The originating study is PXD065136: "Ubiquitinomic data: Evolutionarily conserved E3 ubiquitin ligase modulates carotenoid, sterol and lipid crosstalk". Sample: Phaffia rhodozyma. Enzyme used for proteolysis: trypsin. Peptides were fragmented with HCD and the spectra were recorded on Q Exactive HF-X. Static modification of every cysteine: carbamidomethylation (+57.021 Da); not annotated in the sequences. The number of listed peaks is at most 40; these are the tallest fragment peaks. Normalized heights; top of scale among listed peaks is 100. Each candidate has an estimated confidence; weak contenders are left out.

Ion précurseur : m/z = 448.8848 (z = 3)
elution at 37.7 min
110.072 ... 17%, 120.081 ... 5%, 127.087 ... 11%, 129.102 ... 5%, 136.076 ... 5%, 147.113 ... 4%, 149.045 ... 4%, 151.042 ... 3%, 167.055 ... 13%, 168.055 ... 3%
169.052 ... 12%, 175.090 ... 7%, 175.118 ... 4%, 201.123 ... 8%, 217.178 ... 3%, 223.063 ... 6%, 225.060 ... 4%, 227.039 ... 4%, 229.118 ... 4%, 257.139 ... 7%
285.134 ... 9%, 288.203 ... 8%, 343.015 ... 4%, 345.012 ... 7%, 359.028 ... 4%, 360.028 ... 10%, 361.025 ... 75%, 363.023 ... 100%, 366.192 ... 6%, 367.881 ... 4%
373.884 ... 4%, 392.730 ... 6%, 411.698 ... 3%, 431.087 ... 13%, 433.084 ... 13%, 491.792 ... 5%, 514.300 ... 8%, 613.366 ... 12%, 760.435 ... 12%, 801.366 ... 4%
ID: AMDILACHQASK [40%]
Precursor neutral mass: 1343.633 Da
Peak identities:
147.113,y1
801.366,y7
129.102,y1-H2O
175.090,a2
110.072,imm(H)